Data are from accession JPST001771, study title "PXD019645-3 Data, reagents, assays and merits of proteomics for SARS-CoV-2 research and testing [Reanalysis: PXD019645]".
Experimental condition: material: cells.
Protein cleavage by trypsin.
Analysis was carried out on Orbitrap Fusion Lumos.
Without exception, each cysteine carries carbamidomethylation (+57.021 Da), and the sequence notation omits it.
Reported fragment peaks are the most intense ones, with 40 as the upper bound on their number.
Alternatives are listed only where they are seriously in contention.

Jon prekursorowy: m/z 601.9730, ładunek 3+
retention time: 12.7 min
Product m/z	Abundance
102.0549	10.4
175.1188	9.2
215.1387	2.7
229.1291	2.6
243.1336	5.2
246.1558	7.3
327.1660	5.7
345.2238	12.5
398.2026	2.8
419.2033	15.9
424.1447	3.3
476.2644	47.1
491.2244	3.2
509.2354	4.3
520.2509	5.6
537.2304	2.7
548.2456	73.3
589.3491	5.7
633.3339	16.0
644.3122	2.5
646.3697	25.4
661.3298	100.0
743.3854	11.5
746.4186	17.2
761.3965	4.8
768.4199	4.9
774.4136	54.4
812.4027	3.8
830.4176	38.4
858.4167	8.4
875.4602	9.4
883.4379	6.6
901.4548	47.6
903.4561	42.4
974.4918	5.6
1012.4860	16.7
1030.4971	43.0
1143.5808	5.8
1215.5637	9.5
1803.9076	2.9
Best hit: LMEELEREQQSKQR (30%) / TLRDSLSGWDPESLAR via the M+1 peak (15%) / other (55%)
The fragments do not clearly separate these candidates.
Precursor neutral mass: 1802.897 Da
Fragment ions for the first candidate: {"y6": 774.4136, "b7": 901.4548, "b8": 1030.4971, "y7": 903.4561, "y5": 646.3697, "b8-H2O": 1012.4860, "Imm-E": 102.0549, "y1": 175.1188, "b7-H2O": 883.4379, "parent": 1803.9076}